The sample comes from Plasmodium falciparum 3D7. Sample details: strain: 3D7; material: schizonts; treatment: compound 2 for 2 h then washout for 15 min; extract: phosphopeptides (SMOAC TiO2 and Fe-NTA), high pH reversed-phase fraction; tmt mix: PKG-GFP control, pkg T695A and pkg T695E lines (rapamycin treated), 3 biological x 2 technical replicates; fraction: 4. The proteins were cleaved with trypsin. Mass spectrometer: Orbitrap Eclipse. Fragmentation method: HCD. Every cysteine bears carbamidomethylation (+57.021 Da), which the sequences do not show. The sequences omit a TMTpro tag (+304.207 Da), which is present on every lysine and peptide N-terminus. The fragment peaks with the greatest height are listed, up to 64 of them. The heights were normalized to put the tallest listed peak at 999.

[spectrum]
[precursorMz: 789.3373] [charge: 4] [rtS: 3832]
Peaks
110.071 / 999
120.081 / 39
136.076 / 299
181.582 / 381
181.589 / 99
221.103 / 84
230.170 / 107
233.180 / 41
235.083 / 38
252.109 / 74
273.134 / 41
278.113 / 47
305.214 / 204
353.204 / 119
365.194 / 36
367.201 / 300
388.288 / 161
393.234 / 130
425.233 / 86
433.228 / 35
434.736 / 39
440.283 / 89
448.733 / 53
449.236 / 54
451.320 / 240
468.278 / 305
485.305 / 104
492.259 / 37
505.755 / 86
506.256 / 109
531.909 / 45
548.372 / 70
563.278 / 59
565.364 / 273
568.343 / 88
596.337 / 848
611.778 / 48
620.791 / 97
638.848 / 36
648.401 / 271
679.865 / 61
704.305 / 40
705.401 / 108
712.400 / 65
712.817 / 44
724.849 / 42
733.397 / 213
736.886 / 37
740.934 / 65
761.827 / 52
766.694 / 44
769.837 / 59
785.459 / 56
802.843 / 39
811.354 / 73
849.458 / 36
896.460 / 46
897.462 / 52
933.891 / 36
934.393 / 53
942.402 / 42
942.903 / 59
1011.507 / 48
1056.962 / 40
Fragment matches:
m/z 110.071: imm(H)
m/z 120.081: imm(F)
m/z 136.076: imm(Y)
m/z 252.109: int(NH)
m/z 278.113: int(YN)
m/z 305.214: whole tag
m/z 365.194: int(LNH)
m/z 367.201: b3^2
m/z 393.234: y4-64^2
m/z 425.233: y4^2
m/z 440.283: a1
m/z 448.733: b4^2
m/z 449.236: b4^2 iso1
m/z 451.320: y1
m/z 468.278: b1
m/z 505.755: b5^2
m/z 506.256: b5^2 iso1
m/z 565.364: y2
m/z 568.343: a2
m/z 596.337: b2
m/z 611.778: b7-17^2
m/z 648.401: y3-64
m/z 705.401: a3
m/z 712.400: y3
m/z 733.397: b3
m/z 785.459: y4-64
m/z 849.458: y4
m/z 896.460: b4
m/z 897.462: b4 iso1
What it could be:
1. YQHYNNDS[Phospho]DNT[Phospho]FDLNHM[Oxidation]NK (0.99)
PTMs: phosphorylation on S8, phosphorylation on T11 and oxidation on M17; Matched intensity: 68%; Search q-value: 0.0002; Protein match: Uncharacterized protein (PF3D7_1138700, Q8IHX8); Taxon: Plasmodium falciparum; Precursor neutral mass: 3153.320 Da